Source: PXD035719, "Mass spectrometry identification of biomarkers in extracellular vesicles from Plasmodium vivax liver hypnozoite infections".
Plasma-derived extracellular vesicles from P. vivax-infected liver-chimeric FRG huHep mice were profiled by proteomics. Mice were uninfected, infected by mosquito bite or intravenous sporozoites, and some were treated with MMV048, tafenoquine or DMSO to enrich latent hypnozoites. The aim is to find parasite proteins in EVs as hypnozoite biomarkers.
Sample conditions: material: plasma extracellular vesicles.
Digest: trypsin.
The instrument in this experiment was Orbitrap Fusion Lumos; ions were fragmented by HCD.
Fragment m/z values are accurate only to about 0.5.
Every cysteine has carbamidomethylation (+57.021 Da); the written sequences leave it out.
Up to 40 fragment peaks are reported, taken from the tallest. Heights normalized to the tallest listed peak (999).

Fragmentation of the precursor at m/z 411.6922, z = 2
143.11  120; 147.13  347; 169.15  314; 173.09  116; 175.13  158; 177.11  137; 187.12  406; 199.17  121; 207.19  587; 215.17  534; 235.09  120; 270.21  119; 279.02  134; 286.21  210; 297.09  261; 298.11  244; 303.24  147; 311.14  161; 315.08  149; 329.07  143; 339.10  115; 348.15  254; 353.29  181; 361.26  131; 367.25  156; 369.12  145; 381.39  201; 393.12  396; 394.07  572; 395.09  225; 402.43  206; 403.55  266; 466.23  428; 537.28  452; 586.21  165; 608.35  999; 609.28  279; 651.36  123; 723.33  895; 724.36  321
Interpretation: VDAAM[Dioxidation]AGR, 0.90
Matched intensity: 45%
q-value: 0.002
Precursor neutral mass: 821.370 Da
Peak identities: 175.13 is y1 | 303.24 is y3 | 466.23 is y4 | 537.28 is y5 | 608.35 is y6 | 723.33 is y7 | 215.17 is b2 | 286.21 is b3 | 339.10 is b4-H2O | 187.12 is a2 | 609.28 is y6 isotope | 724.36 is y7 isotope